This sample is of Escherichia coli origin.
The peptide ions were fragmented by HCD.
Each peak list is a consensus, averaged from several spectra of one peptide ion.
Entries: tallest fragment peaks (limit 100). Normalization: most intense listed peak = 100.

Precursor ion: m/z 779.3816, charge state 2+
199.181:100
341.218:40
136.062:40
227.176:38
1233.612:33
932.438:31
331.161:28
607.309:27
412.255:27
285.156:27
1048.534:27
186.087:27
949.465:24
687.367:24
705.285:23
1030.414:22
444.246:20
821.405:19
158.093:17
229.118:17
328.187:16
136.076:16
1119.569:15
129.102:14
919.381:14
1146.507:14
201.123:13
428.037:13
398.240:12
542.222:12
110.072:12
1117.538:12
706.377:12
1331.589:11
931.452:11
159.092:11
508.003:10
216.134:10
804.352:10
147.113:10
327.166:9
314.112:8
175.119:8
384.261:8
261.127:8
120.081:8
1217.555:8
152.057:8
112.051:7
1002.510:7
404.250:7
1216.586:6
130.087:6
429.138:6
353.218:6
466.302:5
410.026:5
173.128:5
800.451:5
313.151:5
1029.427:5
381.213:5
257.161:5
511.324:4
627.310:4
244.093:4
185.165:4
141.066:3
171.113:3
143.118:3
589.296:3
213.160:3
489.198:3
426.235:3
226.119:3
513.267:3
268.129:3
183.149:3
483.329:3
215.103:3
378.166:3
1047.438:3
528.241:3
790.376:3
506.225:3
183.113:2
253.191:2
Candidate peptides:
#1 LINAVQDVYLDS[+79.9663]K, probability 99%
Modifications: phosphorylation on S12
Monoisotopic mass: 1556.7487 Da
Share of listed intensity explained: 69%
Source protein: Fructose-bisphosphate aldolase class 1 (fbaB, P0A991)
Protein positions: 334-346
Species: Escherichia coli
Order taken from the database: none
Annotated peaks:
* 147.113 = y1
* 314.112 = y2
* 429.138 = y3
* 542.222 = y4
* 705.285 = y5
* 804.352 = y6
* 919.381 = y7
* 1047.438 = y8
* 1146.507 = y9
* 1217.555 = y10
* 1331.589 = y11
* 227.176 = b2
* 341.218 = b3
* 412.255 = b4
* 511.324 = b5
* 129.102 = y1-H2O
* 130.087 = y1-NH3
* 216.134 = y2-H3PO4
* 331.161 = y3-H3PO4
* 444.246 = y4-H3PO4
* 607.309 = y5-H3PO4
* 706.377 = y6-H3PO4
* 821.405 = y7-H3PO4
* 949.465 = y8-H3PO4
* 1029.427 = y8-H2O
* 1030.414 = y8-NH3
* 1048.534 = y9-H3PO4
* 1119.569 = y10-H3PO4
* 1233.612 = y11-H3PO4
* 199.181 = a2
* 384.261 = a4
* 483.329 = a5
* 143.118 = AV-CO internal
* 158.093 = NA-CO internal
* 171.113 = AV internal
* 186.087 = NA internal
* 201.123 = LD-CO internal
* 215.103 = DV internal
* 229.118 = LD internal
* 244.093 = QD internal
* 285.156 = NAV internal
* 378.166 = DVY internal
* 398.240 = INAV internal
* 506.225 = QDVY internal
* 136.076 = Imm-Y